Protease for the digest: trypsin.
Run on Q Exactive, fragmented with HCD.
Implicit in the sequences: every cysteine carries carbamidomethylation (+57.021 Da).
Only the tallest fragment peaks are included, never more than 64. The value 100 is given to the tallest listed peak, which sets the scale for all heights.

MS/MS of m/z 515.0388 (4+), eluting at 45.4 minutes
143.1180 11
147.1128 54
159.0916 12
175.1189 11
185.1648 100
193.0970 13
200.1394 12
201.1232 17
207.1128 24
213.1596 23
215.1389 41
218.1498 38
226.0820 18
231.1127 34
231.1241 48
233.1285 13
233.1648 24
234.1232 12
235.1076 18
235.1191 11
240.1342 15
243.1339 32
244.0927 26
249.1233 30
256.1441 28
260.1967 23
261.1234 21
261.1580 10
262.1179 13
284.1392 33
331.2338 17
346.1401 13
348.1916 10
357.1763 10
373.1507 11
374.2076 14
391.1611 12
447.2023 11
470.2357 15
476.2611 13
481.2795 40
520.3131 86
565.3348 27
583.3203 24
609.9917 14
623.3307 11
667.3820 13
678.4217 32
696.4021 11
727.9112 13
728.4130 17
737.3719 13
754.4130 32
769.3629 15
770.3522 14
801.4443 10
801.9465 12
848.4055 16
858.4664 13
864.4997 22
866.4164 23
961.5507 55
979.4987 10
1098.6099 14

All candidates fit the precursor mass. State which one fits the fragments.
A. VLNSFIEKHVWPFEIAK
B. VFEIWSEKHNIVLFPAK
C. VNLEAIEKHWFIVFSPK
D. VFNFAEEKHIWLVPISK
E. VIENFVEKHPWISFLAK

E, which is VIENFVEKHPWISFLAK. b and y ions that find a matching peak: 4 for A, 2 for B, 2 for C, 1 for D and 13 for E.

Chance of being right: 0.99
Ion assignments: 147.1128 y(1) | 218.1498 y(2) | 331.2338 y(3) | 565.3348 y(5) | 678.4217 y(6) | 864.4997 y(7) | 961.5507 y(8) | 481.2795 y(8)^2 | 1098.6099 y(9) | 727.9112 y(12)^2 | 801.4443 y(13)^2 | 858.4664 y(14)^2 | 213.1596 b(2) | 200.1394 y(2)-H2O | 201.1232 y(2)-NH3 | 185.1648 a(2) | 348.1916 internal ISF | 357.1763 internal IEN | 373.1507 internal ENF-H2O | 391.1611 internal ENF | 159.0916 W immonium | 728.4130 y(12)^2+i | 801.9465 y(13)^2+i